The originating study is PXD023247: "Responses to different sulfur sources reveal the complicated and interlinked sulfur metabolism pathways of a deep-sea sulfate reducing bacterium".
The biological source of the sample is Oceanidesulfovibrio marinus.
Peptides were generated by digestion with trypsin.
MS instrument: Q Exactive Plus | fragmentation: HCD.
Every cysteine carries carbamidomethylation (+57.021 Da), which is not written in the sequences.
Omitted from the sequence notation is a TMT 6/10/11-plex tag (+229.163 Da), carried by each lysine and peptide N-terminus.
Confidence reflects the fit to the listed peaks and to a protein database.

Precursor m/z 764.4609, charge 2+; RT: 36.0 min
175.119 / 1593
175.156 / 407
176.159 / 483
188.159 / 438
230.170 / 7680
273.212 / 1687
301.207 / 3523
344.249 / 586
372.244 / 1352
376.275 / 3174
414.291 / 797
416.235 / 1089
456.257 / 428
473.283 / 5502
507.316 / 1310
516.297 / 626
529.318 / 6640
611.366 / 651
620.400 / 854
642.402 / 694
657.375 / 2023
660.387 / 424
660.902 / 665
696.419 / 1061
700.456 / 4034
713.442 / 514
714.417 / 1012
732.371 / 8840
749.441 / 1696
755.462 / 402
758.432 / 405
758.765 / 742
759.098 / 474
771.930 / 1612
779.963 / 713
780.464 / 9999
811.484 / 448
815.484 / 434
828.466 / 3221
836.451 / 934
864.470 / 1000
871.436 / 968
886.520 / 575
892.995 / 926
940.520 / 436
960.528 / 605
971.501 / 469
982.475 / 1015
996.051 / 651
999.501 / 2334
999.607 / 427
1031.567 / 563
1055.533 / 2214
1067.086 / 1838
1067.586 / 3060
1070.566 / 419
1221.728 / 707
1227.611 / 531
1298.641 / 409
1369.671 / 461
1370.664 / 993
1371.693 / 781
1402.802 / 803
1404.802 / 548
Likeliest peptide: GEILADGPGIK (very high)
Modified residues: only the fixed ones
Elemental formula: C63[13C]8H120N14[15N]2O20
Backbone bonds with an ion: 6 of 10
Neutral mass: 1526.907 Da
Residues whose order the peaks leave open: G1-E2, G7-I10
Matched peaks:
175.119 / 1593 = unassigned
175.156 / 407 = unassigned
176.159 / 483 = unassigned
188.159 / 438 = unassigned
230.170 / 7680 = intact tag
273.212 / 1687 = unassigned
301.207 / 3523 = unassigned
344.249 / 586 = unassigned
372.244 / 1352 = unassigned
376.275 / 3174 = y1
414.291 / 797 = unassigned
416.235 / 1089 = b2
456.257 / 428 = unassigned
473.283 / 5502 = unassigned
507.316 / 1310 = unassigned
516.297 / 626 = unassigned
529.318 / 6640 = b3
611.366 / 651 = unassigned
620.400 / 854 = unassigned
642.402 / 694 = b4
657.375 / 2023 = unassigned
660.387 / 424 = unassigned
660.902 / 665 = unassigned
696.419 / 1061 = unassigned
700.456 / 4034 = y5
713.442 / 514 = b5
714.417 / 1012 = unassigned
732.371 / 8840 = unassigned
749.441 / 1696 = unassigned
755.462 / 402 = parent-H2O++
758.432 / 405 = unassigned
758.765 / 742 = unassigned
759.098 / 474 = unassigned
771.930 / 1612 = unassigned
779.963 / 713 = unassigned
780.464 / 9999 = unassigned
811.484 / 448 = unassigned
815.484 / 434 = y6
828.466 / 3221 = b6
836.451 / 934 = unassigned
864.470 / 1000 = unassigned
871.436 / 968 = unassigned
886.520 / 575 = y7
892.995 / 926 = unassigned
940.520 / 436 = unassigned
960.528 / 605 = unassigned
971.501 / 469 = unassigned
982.475 / 1015 = unassigned
996.051 / 651 = unassigned
999.501 / 2334 = unassigned
999.607 / 427 = y8
1031.567 / 563 = unassigned
1055.533 / 2214 = unassigned
1067.086 / 1838 = unassigned
1067.586 / 3060 = unassigned
1070.566 / 419 = unassigned
1221.728 / 707 = unassigned
1227.611 / 531 = unassigned
1298.641 / 409 = unassigned
1369.671 / 461 = unassigned
1370.664 / 993 = unassigned
1371.693 / 781 = unassigned
1402.802 / 803 = unassigned
1404.802 / 548 = unassigned
Apparently also in the isolation window: AAGSTDPAAVKDEIMK/3 at m/z 764.44, with b2 (372.244); y2 (507.316); b4 (516.297); y3 (620.400); b6 (732.371); y4 (749.441); y5 (864.470); b9 (971.501); b10 (1070.566); y6 (1221.728)